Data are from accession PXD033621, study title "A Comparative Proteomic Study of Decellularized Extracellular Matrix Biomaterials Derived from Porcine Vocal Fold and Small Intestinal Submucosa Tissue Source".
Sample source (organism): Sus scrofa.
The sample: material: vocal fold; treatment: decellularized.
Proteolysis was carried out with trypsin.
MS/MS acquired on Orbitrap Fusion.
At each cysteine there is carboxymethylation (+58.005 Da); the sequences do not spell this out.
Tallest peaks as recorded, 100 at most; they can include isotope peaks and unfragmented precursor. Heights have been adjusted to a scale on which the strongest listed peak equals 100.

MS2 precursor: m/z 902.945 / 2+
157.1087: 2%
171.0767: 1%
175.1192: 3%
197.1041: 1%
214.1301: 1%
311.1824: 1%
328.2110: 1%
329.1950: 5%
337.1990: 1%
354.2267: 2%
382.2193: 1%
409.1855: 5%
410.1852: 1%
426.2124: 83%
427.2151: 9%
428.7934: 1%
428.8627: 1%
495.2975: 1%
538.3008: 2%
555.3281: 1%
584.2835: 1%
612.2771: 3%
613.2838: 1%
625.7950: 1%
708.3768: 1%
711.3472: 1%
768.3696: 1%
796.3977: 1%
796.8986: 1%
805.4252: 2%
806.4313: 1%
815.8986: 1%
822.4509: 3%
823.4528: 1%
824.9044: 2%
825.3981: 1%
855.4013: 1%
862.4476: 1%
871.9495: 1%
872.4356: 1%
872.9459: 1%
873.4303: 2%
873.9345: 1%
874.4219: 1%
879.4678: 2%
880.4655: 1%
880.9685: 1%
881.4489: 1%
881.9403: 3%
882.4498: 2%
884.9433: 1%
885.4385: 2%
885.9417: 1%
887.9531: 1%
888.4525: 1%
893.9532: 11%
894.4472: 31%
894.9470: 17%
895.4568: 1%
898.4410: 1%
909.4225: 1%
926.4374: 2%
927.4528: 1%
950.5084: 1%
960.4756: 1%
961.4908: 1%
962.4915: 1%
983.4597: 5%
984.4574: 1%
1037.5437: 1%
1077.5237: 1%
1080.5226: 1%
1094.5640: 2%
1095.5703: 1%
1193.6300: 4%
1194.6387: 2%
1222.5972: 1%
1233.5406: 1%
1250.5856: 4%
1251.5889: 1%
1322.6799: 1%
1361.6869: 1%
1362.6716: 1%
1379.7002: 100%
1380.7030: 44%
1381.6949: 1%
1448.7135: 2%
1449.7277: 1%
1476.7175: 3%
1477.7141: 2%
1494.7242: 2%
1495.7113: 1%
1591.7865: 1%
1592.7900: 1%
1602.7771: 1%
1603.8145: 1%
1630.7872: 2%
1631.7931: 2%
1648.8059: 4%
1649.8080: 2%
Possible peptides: not identified
Measured neutral mass: 1803.875 Da